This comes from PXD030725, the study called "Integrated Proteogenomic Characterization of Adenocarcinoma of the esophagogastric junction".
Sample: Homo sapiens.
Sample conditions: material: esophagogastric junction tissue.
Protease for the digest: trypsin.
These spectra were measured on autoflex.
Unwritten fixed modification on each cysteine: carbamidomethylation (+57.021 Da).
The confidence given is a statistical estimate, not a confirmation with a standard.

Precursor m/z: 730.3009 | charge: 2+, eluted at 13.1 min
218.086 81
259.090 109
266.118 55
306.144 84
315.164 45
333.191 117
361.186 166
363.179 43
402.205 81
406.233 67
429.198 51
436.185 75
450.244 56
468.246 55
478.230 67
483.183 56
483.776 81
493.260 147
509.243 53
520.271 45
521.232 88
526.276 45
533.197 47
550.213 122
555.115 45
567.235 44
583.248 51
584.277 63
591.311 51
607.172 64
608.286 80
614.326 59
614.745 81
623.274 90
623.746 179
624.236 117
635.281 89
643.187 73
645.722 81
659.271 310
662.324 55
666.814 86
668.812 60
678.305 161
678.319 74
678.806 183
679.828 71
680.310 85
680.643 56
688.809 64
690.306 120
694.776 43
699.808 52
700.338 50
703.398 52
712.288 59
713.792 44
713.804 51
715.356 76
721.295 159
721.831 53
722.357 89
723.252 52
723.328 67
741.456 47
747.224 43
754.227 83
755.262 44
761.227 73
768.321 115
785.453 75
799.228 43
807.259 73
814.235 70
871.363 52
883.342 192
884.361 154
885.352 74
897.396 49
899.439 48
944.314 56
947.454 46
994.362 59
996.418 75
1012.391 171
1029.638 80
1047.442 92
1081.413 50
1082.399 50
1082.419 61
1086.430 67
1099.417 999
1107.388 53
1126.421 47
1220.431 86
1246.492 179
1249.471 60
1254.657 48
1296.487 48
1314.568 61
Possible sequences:
1. AAAFSEDCDSASTK (99%)
Modified residues: only the fixed ones; Elemental formula: C58H90N16O26S; Calculated monoisotopic mass: 1458.5933 Da; Matched intensity: 38%; Bonds covered: 10 of 13; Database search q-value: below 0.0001; Protein: Glycosyltransferase 8 domain-containing protein 1 (GLT8D1, Q68CQ7); Position in protein: 193-206; Taxon: Homo sapiens; Measured neutral mass: 1458.587 Da; Order taken from the database: A11-K14
Marked peaks:
y4 406.23
y5 493.26
y6 608.29
y7 768.32
y8 883.34
y9 1012.39
y10 1099.42
y10++ 550.21
y11 1246.49
y11++ 623.75
y12++ 659.27
y13++ 694.78
b4 361.19
y10-H2O 1081.41
y10-NH3 1082.40
y11-H2O++ 614.75
a4 333.19
precursor-H2O++ 721.30
internal-AFS 306.14
y10-H2O M+1 1082.42